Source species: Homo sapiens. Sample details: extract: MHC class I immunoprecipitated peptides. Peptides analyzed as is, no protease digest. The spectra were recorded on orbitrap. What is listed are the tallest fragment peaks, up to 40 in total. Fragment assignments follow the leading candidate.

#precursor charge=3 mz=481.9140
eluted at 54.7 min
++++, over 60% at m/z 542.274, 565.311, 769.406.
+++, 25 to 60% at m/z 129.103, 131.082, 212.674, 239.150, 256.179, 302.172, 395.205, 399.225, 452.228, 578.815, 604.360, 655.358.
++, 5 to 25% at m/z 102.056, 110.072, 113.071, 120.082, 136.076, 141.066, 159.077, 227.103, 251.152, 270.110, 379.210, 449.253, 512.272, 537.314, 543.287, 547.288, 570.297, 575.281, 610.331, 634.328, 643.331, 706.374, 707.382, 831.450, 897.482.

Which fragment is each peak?
395.205 = y3 +GRY | 542.274 = y4 +F | 655.358 = y5 +I | 769.406 = y6 +N | 897.482 = y7 +K | 449.253 = y7(2+) | 543.287 = y9(2+) +ST | 578.815 = y10(2+) +A | 643.331 = y11(2+) +E | 159.077 = b2 +GT | 570.297 = y10-17(2+) | 634.328 = y11-18(2+) | 141.066 = b2-18 | 270.110 = b3-18 | 131.082 = a2 | 102.056 = imm. E | 120.082 = imm. F | 136.076 = imm. Y

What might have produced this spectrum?
GTEASTKNIFGRY, probability 99%

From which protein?
CDK5 regulatory subunit-associated protein 3 (CDK5RAP3, Q96JB5), residues 77 to 89.

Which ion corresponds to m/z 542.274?
The peak at m/z 542.274 is the ion y4, which here means the last 4 residues (FGRY), charge 1+.